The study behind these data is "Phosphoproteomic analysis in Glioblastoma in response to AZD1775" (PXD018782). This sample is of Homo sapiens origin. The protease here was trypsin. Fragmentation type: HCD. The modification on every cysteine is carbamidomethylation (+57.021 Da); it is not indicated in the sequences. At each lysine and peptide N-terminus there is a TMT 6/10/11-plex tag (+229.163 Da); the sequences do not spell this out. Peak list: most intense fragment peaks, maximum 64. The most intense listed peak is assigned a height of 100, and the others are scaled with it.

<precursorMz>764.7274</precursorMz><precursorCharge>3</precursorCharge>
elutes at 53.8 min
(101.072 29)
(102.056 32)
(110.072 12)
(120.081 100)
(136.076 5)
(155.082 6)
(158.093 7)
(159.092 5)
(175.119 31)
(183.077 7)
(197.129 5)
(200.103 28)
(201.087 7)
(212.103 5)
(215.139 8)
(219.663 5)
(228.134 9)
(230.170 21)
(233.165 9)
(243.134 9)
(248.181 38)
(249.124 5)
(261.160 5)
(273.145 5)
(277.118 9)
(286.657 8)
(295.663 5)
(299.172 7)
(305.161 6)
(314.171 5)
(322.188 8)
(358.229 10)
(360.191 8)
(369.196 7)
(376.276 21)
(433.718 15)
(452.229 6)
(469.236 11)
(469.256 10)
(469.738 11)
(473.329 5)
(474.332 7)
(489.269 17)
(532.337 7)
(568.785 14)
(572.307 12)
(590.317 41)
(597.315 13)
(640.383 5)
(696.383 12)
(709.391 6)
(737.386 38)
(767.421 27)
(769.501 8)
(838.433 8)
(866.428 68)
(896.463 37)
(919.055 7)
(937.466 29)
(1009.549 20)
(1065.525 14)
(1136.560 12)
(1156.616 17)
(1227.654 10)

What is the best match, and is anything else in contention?
QMTFEAQAFLEAVQFFR
Probability: 0.99

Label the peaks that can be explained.
120.081  Imm-F
866.428  b5
590.317  b3
737.386  b4
896.463  y7
102.056  Imm-E
175.119  y1
101.072  Imm-Q
937.466  b6
200.103  internal-AQ
767.421  y6
230.170  intact tag
1009.549  y8
489.269  b2
1156.616  y9
1065.525  b7
597.315  y4
1136.560  b8
696.383  y5
572.307  b3-H2O
358.229  b1
469.256  y3
1227.654  y10
243.134  internal-LE
277.118  internal-FE
233.165  internal-FL-CO
228.134  internal-VQ
322.188  y2
215.139  internal-LE-CO
838.433  a5
183.077  internal-EA-H2O
158.093  y1-NH3
299.172  internal-AVQ
201.087  internal-EA
305.161  y2-NH3
452.229  y3-NH3
709.391  a4
261.160  internal-FL
314.171  internal-LEA
249.124  internal-TF

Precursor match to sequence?
Against the calculated m/z of 764.7277, the error is -0.3 ppm.

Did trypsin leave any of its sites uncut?
It has none.

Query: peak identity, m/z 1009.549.
The identity of the m/z 1009.549 peak is y8: the last 8 residues (LEAVQFFR), charge 1+.

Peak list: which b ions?
b1, b2, b3, b4, b5, b6, b7 and b8.